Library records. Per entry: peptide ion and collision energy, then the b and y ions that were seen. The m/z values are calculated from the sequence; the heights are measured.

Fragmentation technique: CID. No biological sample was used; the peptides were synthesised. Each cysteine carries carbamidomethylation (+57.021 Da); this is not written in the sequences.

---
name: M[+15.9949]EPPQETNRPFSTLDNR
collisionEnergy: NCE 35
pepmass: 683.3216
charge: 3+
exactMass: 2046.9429
mass_to_charge: [259.140,277.085,289.162,353.180,374.138,404.189,426.714,471.191,517.273,550.245,553.291,598.772,599.249,610.313,618.321,660.836,672.306,705.353,715.822,725.358,728.292,766.346,789.387,822.888,852.421,880.401,937.423,943.383,949.474,950.961,1099.484,1105.575,1196.536,1219.618,1320.666]
rel_int: [33,52,70,2,12,6,1,8,10,22,19,32,17,35,29,70,32,11,3,43,71,6,15,9,20,100,9,10,54,32,4,3,1,8,2]
ion: ["y4++","b2","y2","y6++","b3","y3","y7++","b4","y4","b9++","y9++","b10++","b5","y10++","y5","y11++","b11++","y6","b12++","y12++","b6","b13++","y13++","b14++","y7","b15++","b16++","b8","y8","y16++","b9","y9","b10","y10","y11"]

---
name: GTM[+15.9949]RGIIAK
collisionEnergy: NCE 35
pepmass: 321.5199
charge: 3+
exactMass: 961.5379
mass_to_charge: [147.113,159.076,166.121,218.150,222.663,231.610,251.173,260.121,306.112,316.663,329.224,331.234,373.205,402.742,408.723,444.318,453.266,462.213,501.340,519.234,632.318,745.403]
rel_int: [8,14,3,6,1,3,3,3,5,2,7,29,4,100,7,6,7,2,1,1,2,1]
ion: ["y1","b2","y3++","y2","y4++","b4++","y5++","b5++","b3","b6++","y6++","y3","b7++","y7++","b8++","y4","y8++","b4","y5","b5","b6","b7"]

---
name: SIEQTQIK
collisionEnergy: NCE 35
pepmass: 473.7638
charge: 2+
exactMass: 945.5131
mass_to_charge: [147.113,201.123,245.155,260.197,309.184,330.166,373.706,388.255,430.248,458.225,489.303,559.272,617.362,687.331,746.404,800.415,859.488]
rel_int: [3,25,1,6,1,6,15,4,2,4,10,3,18,3,100,7,1]
ion: ["y1","b2","y4++","y2","y5++","b3","y6++","y3","y7++","b4","y4","b5","y5","b6","y6","b7","y7"]

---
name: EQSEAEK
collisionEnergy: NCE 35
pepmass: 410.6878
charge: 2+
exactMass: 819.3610
mass_to_charge: [147.113,238.621,258.108,276.155,282.137,345.140,346.167,347.193,474.183,476.235,545.220,563.267,674.263]
rel_int: [36,3,11,30,4,5,4,100,1,33,19,67,12]
ion: ["y1","y4++","b2","y2","y5++","b3","y6++","y3","b4","y4","b5","y5","b6"]